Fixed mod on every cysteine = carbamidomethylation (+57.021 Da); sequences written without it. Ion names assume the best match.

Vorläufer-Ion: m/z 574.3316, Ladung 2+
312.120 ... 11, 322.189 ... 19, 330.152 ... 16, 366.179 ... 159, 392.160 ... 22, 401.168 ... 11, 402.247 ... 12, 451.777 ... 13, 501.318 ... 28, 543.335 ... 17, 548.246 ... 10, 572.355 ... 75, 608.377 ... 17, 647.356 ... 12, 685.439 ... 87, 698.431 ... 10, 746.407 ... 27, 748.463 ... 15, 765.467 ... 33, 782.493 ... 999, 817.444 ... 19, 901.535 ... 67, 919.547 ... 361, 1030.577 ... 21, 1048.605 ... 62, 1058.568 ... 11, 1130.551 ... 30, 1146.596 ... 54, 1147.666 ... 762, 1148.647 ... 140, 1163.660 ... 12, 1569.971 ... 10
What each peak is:
366.179	b3
402.247	y3
501.318	y4
572.355	y5
608.377	int(PLAVLN)
647.356	b6
685.439	y6
765.467	y7-NH3
782.493	y7
919.547	y8
1030.577	y9-H2O
1048.605	y9
1147.666	parent
Best candidate: VEHPLAVLNR
Confidence: near certain
Modified residues: none
Monoisotopic mass: 1146.6509 Da
Precursor mass error: -2.0 ppm
Share of listed intensity explained: 84%

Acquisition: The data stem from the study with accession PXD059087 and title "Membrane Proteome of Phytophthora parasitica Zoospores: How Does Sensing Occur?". Source species: Phytophthora nicotianae. Experimental condition: material: zoospore flagella membrane fraction; time: zoospore stage; medium: V8 liquid medium, then 2% water agar for 7 days, zoospores released in water; extract: membrane-enriched (Mem-PER), SDS-PAGE gel band in-gel tryptic digest. Enzyme used for proteolysis: trypsin. Source instrument: timsTOF Pro.